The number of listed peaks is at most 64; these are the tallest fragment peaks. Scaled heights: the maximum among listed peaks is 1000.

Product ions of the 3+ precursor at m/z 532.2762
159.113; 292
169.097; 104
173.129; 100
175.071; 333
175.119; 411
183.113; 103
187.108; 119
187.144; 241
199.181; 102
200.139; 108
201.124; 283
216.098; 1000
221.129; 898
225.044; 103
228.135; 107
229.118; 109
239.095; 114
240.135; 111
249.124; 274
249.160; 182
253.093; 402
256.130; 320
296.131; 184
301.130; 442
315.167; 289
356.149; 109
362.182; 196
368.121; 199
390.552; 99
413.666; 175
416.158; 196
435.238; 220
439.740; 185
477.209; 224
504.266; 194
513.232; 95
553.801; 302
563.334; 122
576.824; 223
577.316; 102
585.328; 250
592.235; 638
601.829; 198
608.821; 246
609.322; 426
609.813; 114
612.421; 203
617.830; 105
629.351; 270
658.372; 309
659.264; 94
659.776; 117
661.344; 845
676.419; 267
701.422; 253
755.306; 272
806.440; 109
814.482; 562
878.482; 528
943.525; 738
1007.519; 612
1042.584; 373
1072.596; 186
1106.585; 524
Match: SSVSQVESDLKM[+15.9949]LR (secure, 99%)
Mods: oxidation on M12
Elemental formula: C65H115N19O25S
Calculated mass: 1593.8032 Da
Mass error: +2.2 ppm
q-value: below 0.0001
From protein: Cytoskeleton-associated protein 4 (Ckap4, Q8BMK4)
Location: 514-527
Taxon: Mus musculus
Order taken from the database: S8-D9, M12-L13
Labelled peaks: 175.119 -> y1; 435.238 -> y3; 563.334 -> y4; 676.419 -> y5; 878.482 -> y7; 439.740 -> y7^2; 1007.519 -> y8; 504.266 -> y8^2; 1106.585 -> y9; 553.801 -> y9^2; 617.830 -> y10^2; 661.344 -> y11^2; 175.071 -> b2; 612.421 -> y5-CH4SO; 814.482 -> y7-CH4SO; 943.525 -> y8-CH4SO; 1042.584 -> y9-CH4SO; 608.821 -> y10-H2O^2; 609.322 -> y10-NH3^2; 256.130 -> b3-H2O; 315.167 -> internal VSQ

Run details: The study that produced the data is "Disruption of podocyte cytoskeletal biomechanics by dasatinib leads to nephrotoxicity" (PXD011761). Sampled organism(s): Mus musculus. Lysates were immunoprecipitated with anti-phosphotyrosine beads, run on SDS-PAGE and digested in-gel with trypsin. Peptides were separated on a nanoLC C18 column (205 min gradient) and analysed on a Q Exactive in positive mode with data-dependent MS/MS. Recorded for this sample: strain: conditionally immortalized mouse podocyte line; material: differentiated podocytes (cultured cells); treatment: dasatinib; dose: 2 µM; time: 1 h treatment; extract: phosphotyrosine immunoprecipitation, in-gel trypsin digest. Digested with trypsin. Measurements were performed with Q Exactive as the instrument.